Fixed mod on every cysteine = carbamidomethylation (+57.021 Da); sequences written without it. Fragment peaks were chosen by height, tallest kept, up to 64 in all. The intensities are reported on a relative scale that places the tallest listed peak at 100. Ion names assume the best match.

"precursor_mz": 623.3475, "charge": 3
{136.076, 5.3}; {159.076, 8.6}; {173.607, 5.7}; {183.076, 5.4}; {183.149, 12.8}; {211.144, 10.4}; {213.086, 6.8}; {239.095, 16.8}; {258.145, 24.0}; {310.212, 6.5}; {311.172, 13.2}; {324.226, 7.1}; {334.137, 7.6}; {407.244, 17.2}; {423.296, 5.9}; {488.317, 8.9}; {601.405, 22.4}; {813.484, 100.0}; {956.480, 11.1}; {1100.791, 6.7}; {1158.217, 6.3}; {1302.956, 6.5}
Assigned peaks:
* 183.076 = b(2)-NH3
* 213.086 = PD internal
* 310.212 = PVI internal
* 311.172 = NPV internal
* 334.137 = FAD internal
* 407.244 = y(7)++
* 488.317 = y(4)
* 601.405 = y(5)
* 813.484 = y(7)
* 956.480 = b(9)
ID: AQNPVIFADVPDLSIIR
Confidence: fairly confident
Modified residues: none; Calculated mass: 1867.0203 Da; Explained intensity: 63%; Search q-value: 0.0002; Source protein: Beta-xylosidase (SAMN05444388_11732, A0A1M5VFN8); Protein positions: 24-40; Species: Flavobacterium johnsoniae; Neutral mass: 1867.021 Da; Order not shown by the fragments: A1-D9, P11-D12, S14-R17

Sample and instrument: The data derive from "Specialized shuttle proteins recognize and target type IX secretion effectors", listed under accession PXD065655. The sample comes from Flavobacterium johnsoniae. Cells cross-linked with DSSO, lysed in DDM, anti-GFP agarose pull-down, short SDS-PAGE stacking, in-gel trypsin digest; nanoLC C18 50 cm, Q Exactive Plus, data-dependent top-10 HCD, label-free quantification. enzyme=trypsin. Instrument: Q Exactive Plus. Fragment peaks have been charge-reduced to 1+ wherever their charge could be determined.